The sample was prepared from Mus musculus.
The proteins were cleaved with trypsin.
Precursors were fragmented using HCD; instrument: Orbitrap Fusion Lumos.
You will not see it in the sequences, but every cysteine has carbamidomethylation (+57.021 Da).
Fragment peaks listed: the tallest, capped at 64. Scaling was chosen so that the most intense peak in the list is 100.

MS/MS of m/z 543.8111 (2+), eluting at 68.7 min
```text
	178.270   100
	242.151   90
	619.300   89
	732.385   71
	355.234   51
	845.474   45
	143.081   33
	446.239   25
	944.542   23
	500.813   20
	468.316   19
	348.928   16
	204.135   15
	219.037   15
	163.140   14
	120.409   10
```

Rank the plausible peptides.
(carb)-VVLIGDSGVGK 0.90

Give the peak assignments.
  143.08 b1
  204.14 y2
  242.15 b2
  355.23 b3
  468.32 b4
  619.30 y7
  732.39 y8
  845.47 y9
  944.54 y10